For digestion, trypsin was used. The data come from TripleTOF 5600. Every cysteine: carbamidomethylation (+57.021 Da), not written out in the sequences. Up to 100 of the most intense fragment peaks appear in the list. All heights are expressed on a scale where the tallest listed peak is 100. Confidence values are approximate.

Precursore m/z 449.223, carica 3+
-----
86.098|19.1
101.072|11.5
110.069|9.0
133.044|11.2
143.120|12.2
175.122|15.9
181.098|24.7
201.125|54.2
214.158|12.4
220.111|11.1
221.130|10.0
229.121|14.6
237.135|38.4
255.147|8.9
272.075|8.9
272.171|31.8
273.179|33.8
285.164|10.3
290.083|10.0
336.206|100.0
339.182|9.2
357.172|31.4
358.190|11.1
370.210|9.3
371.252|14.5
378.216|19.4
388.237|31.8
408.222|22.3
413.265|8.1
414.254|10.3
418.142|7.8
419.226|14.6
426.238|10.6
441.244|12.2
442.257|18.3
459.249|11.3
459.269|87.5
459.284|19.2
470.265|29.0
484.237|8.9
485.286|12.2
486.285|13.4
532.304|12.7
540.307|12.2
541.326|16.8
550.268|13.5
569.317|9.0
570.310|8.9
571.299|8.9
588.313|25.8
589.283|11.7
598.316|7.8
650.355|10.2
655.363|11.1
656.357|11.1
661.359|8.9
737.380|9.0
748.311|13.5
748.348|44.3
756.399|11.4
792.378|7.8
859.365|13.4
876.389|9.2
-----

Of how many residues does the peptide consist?
Its length is 11 residues.

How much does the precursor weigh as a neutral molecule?
First m/z − 1.00728, then × 3: 1344.647 Da.

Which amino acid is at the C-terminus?
That is arginine (R).

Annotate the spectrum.
175.122: y1 +R | 388.237: y3 +NV | 459.269: y4 +A | 588.313: y5 +E | 748.348: y6 +C | 876.389: y7 +Q | 229.121: b2 +DL | 357.172: b3 +Q | 470.265: b4 +L | 598.316: b5 +Q | 570.310: y5-H2O | 571.299: y5-NH3 | 859.365: y7-NH3 | 550.268: y9-H2O^2 | 201.125: a2 | 370.210: QLQ internal | 418.142: QCE internal | 86.098: immonium L/I | 101.072: immonium Q | 133.044: immonium C(cam)

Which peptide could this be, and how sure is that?
DLQLQCEANVR
P(correct): 0.99
Other contenders: -

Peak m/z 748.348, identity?
m/z 748.348 represents y6, namely the last 6 residues (CEANVR), charge 1+.

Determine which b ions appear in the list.
b2, b3, b4 and b5.

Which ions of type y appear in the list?
y1, y3, y4, y5, y6 and y7.

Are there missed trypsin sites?
Missed sites: 0.